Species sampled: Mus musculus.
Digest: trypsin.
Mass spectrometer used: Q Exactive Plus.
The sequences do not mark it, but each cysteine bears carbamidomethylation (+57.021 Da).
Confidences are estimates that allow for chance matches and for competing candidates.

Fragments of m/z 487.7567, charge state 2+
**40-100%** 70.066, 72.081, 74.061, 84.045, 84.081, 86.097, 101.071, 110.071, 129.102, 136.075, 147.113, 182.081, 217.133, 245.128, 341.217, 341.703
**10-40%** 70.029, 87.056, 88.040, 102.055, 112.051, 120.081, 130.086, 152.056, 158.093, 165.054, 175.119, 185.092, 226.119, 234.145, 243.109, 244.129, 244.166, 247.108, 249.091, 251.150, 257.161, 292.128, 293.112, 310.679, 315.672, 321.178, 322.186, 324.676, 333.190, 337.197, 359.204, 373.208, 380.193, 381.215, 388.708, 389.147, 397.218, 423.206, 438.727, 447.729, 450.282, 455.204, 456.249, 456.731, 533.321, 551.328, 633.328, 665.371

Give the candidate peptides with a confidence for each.
KAHLTNQY, 0.98

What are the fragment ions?
| m/z | ion |
|---|---|
| 74.061 | imm. T |
| 84.045 | imm. Q-NH3 |
| 84.081 | imm. K-NH3 |
| 86.097 | imm. L/I |
| 87.056 | imm. N |
| 101.071 | imm. Q |
| 110.071 | imm. H |
| 136.075 | imm. Y |
| 182.081 | y1 |
| 217.133 | b4-NH3++ |
| 292.128 | y2-H2O |
| 293.112 | y2-NH3 |
| 322.186 | internal AHL |
| 324.676 | b6-NH3++ |
| 333.190 | b6++ |
| 337.197 | b3 |
| 388.708 | b7-NH3++ |
| 397.218 | b7++ |
| 450.282 | b4 |
| 533.321 | b5-H2O |
| 551.328 | b5 |
| 665.371 | b6 |

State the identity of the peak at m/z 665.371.
Ion: b6. m/z: 665.371. Corresponds to the first 6 residues (KAHLTN), charge 1+.

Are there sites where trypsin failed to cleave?
Number missed: 1, directly after K1.

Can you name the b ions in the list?
b3, b4, b5, b6 and b7.

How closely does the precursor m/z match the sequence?
The m/z should be 487.7563 in theory, so the error is +0.7 ppm.